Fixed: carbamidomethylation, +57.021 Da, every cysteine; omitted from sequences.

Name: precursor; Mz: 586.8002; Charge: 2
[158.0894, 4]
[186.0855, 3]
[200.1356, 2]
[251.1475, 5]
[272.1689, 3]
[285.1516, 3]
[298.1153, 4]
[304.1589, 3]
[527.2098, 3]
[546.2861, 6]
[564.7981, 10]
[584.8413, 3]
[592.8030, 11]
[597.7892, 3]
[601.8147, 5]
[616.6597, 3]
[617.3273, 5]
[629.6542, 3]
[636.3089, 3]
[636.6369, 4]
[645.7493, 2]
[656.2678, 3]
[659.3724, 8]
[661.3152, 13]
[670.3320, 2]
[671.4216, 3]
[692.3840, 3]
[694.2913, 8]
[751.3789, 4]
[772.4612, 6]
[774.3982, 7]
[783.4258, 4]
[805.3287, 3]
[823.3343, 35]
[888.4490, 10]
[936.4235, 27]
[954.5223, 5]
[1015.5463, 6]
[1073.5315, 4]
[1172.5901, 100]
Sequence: VGQNLDIEER
Match confidence: 0.90
Elemental formula: C48H81N15O19
Mass error: +2.2 ppm
Explained intensity: 44%
Cleavages seen: 6 of 9
Peaks accounted for:
[158.0894, 4] [y1-NH3]
[186.0855, 3] [n/a]
[200.1356, 2] [n/a]
[251.1475, 5] [n/a]
[272.1689, 3] [n/a]
[285.1516, 3] [b3]
[298.1153, 4] [n/a]
[304.1589, 3] [y2]
[527.2098, 3] [n/a]
[546.2861, 6] [y4]
[564.7981, 10] [n/a]
[584.8413, 3] [n/a]
[592.8030, 11] [n/a]
[597.7892, 3] [n/a]
[601.8147, 5] [n/a]
[616.6597, 3] [n/a]
[617.3273, 5] [n/a]
[629.6542, 3] [n/a]
[636.3089, 3] [n/a]
[636.6369, 4] [n/a]
[645.7493, 2] [n/a]
[656.2678, 3] [n/a]
[659.3724, 8] [n/a]
[661.3152, 13] [y5]
[670.3320, 2] [n/a]
[671.4216, 3] [n/a]
[692.3840, 3] [n/a]
[694.2913, 8] [n/a]
[751.3789, 4] [n/a]
[772.4612, 6] [n/a]
[774.3982, 7] [y6]
[783.4258, 4] [n/a]
[805.3287, 3] [n/a]
[823.3343, 35] [n/a]
[888.4490, 10] [y7]
[936.4235, 27] [n/a]
[954.5223, 5] [n/a]
[1015.5463, 6] [n/a]
[1073.5315, 4] [y9]
[1172.5901, 100] [prec]

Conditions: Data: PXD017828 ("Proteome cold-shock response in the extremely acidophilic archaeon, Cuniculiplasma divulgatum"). This sample is of Cuniculiplasma divulgatum origin. Proteolysis was carried out with trypsin.